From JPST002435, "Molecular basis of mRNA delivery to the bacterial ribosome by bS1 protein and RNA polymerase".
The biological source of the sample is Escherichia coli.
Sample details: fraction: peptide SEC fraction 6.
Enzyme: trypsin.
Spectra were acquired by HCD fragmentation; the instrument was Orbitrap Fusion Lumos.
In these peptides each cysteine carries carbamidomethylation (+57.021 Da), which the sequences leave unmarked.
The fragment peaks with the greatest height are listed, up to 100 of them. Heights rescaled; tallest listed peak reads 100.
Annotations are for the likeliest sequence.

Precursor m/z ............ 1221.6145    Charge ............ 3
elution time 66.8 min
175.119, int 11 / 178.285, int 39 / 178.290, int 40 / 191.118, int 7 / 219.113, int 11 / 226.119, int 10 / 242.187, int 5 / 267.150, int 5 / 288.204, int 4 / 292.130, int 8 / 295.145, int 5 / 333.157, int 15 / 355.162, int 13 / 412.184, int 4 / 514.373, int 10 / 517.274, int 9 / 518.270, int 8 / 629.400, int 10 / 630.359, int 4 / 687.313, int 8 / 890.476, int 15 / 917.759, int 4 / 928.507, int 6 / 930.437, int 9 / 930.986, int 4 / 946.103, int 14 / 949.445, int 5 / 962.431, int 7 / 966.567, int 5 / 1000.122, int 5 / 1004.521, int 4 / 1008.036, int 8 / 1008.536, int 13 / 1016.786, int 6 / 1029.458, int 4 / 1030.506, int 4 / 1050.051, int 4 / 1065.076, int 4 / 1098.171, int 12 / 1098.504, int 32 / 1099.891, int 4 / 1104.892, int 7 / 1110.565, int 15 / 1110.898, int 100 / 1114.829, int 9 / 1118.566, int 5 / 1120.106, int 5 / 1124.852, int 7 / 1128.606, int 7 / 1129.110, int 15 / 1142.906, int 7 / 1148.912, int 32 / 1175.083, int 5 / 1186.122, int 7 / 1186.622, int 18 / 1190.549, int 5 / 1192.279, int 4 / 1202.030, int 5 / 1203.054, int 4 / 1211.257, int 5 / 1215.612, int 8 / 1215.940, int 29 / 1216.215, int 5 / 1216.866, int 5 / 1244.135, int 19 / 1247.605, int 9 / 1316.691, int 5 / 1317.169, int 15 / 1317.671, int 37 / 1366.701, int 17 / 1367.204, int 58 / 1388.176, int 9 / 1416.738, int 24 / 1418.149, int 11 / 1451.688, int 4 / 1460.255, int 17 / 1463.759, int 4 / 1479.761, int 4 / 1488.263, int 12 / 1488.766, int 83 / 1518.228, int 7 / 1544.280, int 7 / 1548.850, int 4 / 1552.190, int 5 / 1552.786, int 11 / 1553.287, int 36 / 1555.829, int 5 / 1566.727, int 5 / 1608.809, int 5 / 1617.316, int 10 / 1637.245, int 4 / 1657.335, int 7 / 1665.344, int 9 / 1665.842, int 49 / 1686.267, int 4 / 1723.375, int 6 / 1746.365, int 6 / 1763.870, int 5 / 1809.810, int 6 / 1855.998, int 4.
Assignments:
175.119: y1
191.118: a2
219.113: b2
226.119: internal PQ
288.204: y2
333.157: b3
355.162: internal PQE
412.184: internal PQEG
514.373: y4
629.400: y5
687.313: b6
930.437: b9
1008.536: y17++
1065.076: y18++
1110.898: y29+++
1120.106: y19-H2O++
1129.110: y19++
1148.912: y30+++
1186.622: y20++
1215.612: precursor-H2O+++
1215.940: precursor-NH3+++
1244.135: y21++
1316.691: y11
1317.671: y22++
1367.204: y23++
1416.738: y24++
1451.688: b26-NH3++
1460.255: y25++
1463.759: y12
1479.761: y26-H2O++
1488.766: y26++
1544.280: y27-H2O++
1553.287: y27++
1566.727: b28-NH3++
1608.809: y28-NH3++
1617.316: y28++
1657.335: y29-NH3++
1665.842: y29++
First choice: FANPQEGSVVFDDQIRGPIEFSN[Deamidated]QELDDLIIR (confidence 0.70) or FANPQEGSVVFDDQIRGPIEFSNQ[Deamidated]ELDDLIIR (confidence 0.20)
Source protein: Glutamate--tRNA ligase (gltX, Q8XBN2); Precursor neutral mass: 3661.822 Da